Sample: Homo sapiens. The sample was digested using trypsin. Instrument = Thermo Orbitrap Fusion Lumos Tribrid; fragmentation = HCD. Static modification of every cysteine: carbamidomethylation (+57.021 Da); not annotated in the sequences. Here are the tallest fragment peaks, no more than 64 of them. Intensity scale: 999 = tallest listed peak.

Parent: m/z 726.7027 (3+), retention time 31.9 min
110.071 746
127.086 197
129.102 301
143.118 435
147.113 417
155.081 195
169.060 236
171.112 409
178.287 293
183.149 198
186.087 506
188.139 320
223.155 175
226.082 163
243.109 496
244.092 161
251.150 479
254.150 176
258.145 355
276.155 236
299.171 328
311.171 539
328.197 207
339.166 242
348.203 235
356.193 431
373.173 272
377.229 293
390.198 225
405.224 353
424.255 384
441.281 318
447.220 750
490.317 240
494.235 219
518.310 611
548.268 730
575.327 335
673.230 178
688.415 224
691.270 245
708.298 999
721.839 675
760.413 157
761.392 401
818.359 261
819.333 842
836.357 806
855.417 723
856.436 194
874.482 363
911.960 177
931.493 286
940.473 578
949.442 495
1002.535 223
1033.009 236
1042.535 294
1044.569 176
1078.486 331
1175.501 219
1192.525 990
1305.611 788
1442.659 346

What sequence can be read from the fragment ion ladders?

Converting the precursor at m/z 726.7027 (3+) to neutral mass gives 2177.086 Da.

y-ion ladder, read starting at the C-terminus, from H2O plus a proton (19.018):
y1 147.113: +128.095 = K
y2 276.155: +129.042 = E
y3 390.198: +114.043 = N
y4 447.220: +57.022 = G
y5 548.268: +101.048 = T
y6 708.298: +160.030 = C(+57.02)
y7 836.357: +128.059 = Q
y8 949.442: +113.085 = L/I
y9 1078.486: +129.044 = E
y10 1192.525: +114.039 = N
y11 1305.611: +113.086 = L/I
y12 1442.659: +137.048 = H
Subtracting the last y ion from MH+: 735.43 = an unresolved gap

The b ladder begins at 1.007 (a proton) and is read from the N-terminus:
b2 171.112: +170.105 = possibly A + V, or G + L/I
b3 299.171: +128.059 = Q
b4 356.193: +57.022 = G

b 356.193 plus y 1442.659 differs from the neutral mass plus two protons by 380.25 = an unresolved gap

That gives (170.105 Da)QG(380.25 Da)HLNELQCTGNEK; these steps do not settle the rest. Mass does not tell L from I, so L stands for either.

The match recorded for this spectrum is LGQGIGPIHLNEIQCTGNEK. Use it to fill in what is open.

Gap 170.105 -> LG (170.106)
Gap 380.25 -> IGPI (380.242)
Its calculated mass is 2177.090 Da, and the precursor gives 2177.086.

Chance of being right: 0.99
Fragment annotation: 110.07 (Imm-H) | 127.09 (int(GP-CO)) | 129.10 (y1-H2O) | 143.12 (a2) | 147.11 (y1) | 155.08 (int(GP)) | 171.11 (b2) | 186.09 (int(GQ)) | 223.16 (int(IH-CO)) | 226.08 (int(NE-H2O)) | 243.11 (int(GQG)) | 244.09 (int(NE)) | 251.15 (int(IH)) | 258.15 (y2-H2O) | 276.16 (y2) | 299.17 (b3) | 328.20 (a4) | 339.17 (b4-NH3) | 348.20 (int(PIH)) | 356.19 (b4) | 373.17 (y3-NH3) | 390.20 (y3) | 405.22 (int(GPIH)) | 447.22 (y4) | 494.24 (int(HLNE)) | 548.27 (y5) | 575.33 (int(PIHLN)) | 691.27 (y6-NH3) | 708.30 (y6) | 721.84 (y12++) | 819.33 (y7-NH3) | 836.36 (y7) | 855.42 (y15++) | 911.96 (y16++) | 940.47 (y17++) | 949.44 (y8) | 1033.01 (y19++) | 1078.49 (y9) | 1175.50 (y10-NH3) | 1192.53 (y10) | 1305.61 (y11) | 1442.66 (y12)